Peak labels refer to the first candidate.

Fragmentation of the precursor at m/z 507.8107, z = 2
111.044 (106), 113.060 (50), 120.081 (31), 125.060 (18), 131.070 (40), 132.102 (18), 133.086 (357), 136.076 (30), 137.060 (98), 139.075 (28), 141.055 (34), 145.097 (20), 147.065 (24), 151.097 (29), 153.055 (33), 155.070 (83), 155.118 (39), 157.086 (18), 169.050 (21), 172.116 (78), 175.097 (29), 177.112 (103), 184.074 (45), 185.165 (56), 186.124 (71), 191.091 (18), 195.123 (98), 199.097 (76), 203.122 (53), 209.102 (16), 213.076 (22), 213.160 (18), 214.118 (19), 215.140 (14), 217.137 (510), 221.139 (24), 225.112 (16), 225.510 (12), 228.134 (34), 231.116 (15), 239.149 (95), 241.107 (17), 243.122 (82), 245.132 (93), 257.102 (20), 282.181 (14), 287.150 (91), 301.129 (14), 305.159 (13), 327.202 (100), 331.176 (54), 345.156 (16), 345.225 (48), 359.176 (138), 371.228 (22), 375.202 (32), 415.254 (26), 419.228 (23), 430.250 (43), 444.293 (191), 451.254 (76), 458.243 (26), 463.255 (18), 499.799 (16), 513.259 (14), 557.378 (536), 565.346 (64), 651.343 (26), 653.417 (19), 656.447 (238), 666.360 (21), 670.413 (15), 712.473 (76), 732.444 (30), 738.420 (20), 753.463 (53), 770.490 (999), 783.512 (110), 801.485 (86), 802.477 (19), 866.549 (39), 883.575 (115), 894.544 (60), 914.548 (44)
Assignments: y3 at 345.225, y4 at 444.293, y5 at 557.378, y6 at 656.447, y7 at 770.490, y8 at 883.575, b2 at 245.132, b3 at 359.176, b4 at 458.243, y7-NH3 at 753.463, y8-NH3 at 866.549, a2 at 217.137, a3 at 331.176, a4 at 430.250, internal-VL-CO at 185.165, internal-NV-CO at 186.124, internal-VL at 213.160, internal-NV at 214.118, internal-LN at 228.134, internal-LNV at 327.202
Top candidate: MLNVLVRAV
Match probability: 0.99
Other candidates: nothing close
PTMs: none
Chemical formula: C45H83N13O11S
Calculated monoisotopic mass: 1013.6056 Da
Precursor error: +1.3 ppm
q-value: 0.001
Protein: Immediate early response gene 2 protein (IER2, Q9BTL4)
Protein positions: 212-220

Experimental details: Sample: Homo sapiens. Recorded for this sample: material: primary tumor tissue (colon); clinical group: colorectal adenocarcinoma; extract: HLA class I peptides (W6/32 immunoprecipitation). Take into account that no protease digestion was applied to these peptides. The mass spectrometer used for acquisition was Orbitrap Ascend.